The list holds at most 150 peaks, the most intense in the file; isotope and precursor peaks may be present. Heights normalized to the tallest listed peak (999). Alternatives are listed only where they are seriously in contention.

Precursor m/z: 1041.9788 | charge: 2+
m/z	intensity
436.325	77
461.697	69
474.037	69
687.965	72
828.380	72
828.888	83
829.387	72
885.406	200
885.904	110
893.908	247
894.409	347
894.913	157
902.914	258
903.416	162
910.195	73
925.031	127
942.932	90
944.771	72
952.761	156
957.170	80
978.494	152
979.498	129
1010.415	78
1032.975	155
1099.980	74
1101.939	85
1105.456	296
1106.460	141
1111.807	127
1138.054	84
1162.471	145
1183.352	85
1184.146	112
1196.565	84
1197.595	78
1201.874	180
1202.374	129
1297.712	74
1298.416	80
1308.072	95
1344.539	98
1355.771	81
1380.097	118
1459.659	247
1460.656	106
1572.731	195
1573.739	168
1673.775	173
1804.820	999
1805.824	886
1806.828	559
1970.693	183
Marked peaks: b16-H2O^2+ = 828.380; b16-H2O^2+ iso1 = 828.888; b16-H2O^2+ iso2 = 829.387; b17-H2O^2+ = 893.908; b17-H2O^2+ iso1 = 894.409; b17-H2O^2+ iso2 = 894.913; b17^2+ = 902.914; b17^2+ iso1 = 903.416; y9 = 978.494; y9 iso1 = 979.498; precursor-H2O^2+ = 1032.975; b10 = 1105.456; b10 iso1 = 1106.460; b11 = 1162.471; b14 = 1459.659; b14 iso1 = 1460.656; b15 = 1572.731; b15 iso1 = 1573.739; b16 = 1673.775; b17 = 1804.820; b17 iso1 = 1805.824; b17 iso2 = 1806.828
Possible sequences: {"HESDGFGFDLGPSILTMPY": 0.90}
Modified residues: none; Calculated mass: 2081.9404 Da; Precursor error: +1.2 ppm; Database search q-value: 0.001; From protein: 4,4'-diaponeurosporene oxygenase (crtP, Q99R73); Residues: 44-62; Species: Staphylococcus aureus; Residues the ladder does not order: H1-L10, P12-I14, P18-Y19

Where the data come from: The biological source of the sample is Staphylococcus aureus. Sample conditions: strain: USA300 JE2; material: cells; medium: tryptic soy agar with 100 mM MgCl2; time: 24 h growth; extract: streptavidin enrichment of probe-labelled proteins. Proteolysis was carried out with trypsin. MS instrument: LTQ Orbitrap | fragmentation: CID.